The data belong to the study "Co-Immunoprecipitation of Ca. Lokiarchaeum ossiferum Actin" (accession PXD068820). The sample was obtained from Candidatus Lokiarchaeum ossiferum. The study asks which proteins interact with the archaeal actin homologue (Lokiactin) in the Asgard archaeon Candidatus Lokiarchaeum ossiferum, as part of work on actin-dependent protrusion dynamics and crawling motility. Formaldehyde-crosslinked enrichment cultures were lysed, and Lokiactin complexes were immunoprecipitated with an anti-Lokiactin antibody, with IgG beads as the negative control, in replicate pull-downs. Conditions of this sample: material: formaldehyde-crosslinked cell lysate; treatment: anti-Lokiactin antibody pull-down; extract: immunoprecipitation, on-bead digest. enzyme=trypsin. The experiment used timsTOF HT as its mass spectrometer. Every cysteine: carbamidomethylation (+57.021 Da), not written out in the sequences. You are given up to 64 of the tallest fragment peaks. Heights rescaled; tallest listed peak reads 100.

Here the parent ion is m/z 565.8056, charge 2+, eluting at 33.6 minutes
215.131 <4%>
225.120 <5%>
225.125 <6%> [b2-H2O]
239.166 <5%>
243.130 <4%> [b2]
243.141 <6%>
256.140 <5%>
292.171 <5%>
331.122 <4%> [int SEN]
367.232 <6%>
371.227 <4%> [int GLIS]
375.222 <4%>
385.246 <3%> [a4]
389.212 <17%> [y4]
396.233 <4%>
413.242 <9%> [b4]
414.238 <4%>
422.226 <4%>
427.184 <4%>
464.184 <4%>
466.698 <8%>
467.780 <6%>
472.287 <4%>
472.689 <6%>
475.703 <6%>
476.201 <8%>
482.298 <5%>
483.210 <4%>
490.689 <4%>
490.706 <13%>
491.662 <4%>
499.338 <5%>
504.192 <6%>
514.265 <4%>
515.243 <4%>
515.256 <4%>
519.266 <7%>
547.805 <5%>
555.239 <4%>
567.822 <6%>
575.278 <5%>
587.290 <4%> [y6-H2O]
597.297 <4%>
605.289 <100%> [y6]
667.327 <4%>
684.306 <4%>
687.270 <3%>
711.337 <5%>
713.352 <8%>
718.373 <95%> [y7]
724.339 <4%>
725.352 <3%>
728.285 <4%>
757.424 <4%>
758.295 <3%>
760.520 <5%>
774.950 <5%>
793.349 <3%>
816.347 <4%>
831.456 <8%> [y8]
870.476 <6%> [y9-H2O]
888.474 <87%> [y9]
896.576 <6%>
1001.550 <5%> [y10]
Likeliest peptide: EIGLISENAGK [99%]
Chemical formula: C48H83N13O18 | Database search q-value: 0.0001 | Protein's organism: Candidatus Lokiarchaeum | Order not shown by the fragments: S6-E7, N8-K11